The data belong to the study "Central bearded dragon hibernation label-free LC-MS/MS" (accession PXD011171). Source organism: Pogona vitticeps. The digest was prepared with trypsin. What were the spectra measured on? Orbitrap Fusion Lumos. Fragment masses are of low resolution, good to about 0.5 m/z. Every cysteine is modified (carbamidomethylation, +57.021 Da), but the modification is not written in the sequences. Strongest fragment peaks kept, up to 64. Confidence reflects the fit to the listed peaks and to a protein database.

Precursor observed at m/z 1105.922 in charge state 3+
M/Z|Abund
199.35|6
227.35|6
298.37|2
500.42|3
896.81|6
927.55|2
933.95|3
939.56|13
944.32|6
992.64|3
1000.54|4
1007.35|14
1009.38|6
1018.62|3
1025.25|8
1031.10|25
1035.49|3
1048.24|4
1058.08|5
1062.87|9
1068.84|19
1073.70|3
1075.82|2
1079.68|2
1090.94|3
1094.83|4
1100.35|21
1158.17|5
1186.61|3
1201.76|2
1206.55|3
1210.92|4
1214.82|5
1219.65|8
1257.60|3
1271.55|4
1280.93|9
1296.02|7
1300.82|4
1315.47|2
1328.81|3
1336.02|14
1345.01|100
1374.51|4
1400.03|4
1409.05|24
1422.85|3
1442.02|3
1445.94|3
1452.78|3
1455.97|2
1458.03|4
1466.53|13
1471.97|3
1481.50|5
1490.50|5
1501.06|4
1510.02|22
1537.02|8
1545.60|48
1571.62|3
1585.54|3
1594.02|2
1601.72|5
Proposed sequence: ILASDKPYILADELRRELPPEQAQYCVK (very strong)
Modified residues: only the fixed ones; Calculated monoisotopic mass: 3314.7333 Da; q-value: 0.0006; Source protein: Alpha-actinin-2 isoform X1 (ACTN2, A0A6J0T6C4)
Assigned peaks:
y10: 1219.65
y15++: 944.32
y19++: 1158.17
y20++ +I: 1214.82
y22++ +PY: 1345.01
y23++ +K: 1409.05
y23+++: 939.56
y24++ +D: 1466.53
y25++ +S: 1510.02
y26++ +A: 1545.60
b2 +IL: 227.35
b3 +A: 298.37
b5 +SD: 500.42
b12: 1300.82
b17++: 992.64
b21++: 1210.92
b24++ +QAQ: 1374.51
b25++ +Y: 1455.97
b27++ +CV: 1585.54
y22-H2O++: 1336.02
a2: 199.35
precursor-H2O+++: 1100.35